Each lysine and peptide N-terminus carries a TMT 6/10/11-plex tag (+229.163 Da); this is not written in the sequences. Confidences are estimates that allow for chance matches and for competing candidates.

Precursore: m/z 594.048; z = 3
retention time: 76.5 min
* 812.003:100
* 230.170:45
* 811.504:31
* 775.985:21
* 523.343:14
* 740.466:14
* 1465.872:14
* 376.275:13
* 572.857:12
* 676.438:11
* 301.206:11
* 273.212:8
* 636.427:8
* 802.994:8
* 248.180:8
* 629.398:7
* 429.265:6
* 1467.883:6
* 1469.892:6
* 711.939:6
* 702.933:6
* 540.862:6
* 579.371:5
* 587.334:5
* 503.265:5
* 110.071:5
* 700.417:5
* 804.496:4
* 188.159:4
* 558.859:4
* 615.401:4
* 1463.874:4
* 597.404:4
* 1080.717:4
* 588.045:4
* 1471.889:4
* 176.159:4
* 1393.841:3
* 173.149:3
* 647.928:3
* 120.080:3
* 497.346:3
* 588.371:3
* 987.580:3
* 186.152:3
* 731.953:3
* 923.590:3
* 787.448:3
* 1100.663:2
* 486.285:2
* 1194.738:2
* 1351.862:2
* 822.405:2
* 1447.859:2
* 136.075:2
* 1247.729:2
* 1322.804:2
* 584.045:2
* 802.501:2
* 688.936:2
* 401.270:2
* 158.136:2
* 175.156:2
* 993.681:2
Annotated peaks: 376.275: y1 | 523.343: y2 | 636.427: y3 | 993.681: y4 | 497.346: y4++ | 1080.717: y5 | 540.862: y5++ | 597.404: y6++ | 647.928: y7++ | 1351.862: y8 | 676.438: y8++ | 740.466: y9++ | 301.206: b1 | 429.265: b2 | 486.285: b3 | 587.334: b4 | 700.417: b5 | 787.448: b6 | 572.857: b7++ | 629.398: b8++ | 702.933: b9++ | 731.953: y9-NH3++ | 273.212: a1 | 401.270: a2 | 588.045: prec-H2O+++ | 588.371: prec-NH3+++ | 120.080: imm(F) | 230.170: cleaved tag
Sequence: AQGTLSKIFK - 99%
PTMs: only the fixed ones; Formula: C74[13C]12H145N16[15N]3O20; Monoisotopic mass: 1779.1227 Da; Explained intensity: 42%; Protein: Myelin basic protein (MBP, P02686); Cleavage: one end was not made by the enzyme; Order not shown by the fragments: none

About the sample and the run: Species of origin: Homo sapiens. MHC-I peptide immunoprecipitation from melanoma cell lines treated with MEK inhibitors (binimetinib or trametinib), multiplexed quantitative LC-MS/MS on Orbitrap Q Exactive HF-X or Orbitrap Exploris 480. Sample details: strain: SK-MEL-28; material: melanoma cells. The sample was digested using trypsin. The measurements used Orbitrap Exploris 480 as the mass spectrometer and HCD for fragmentation.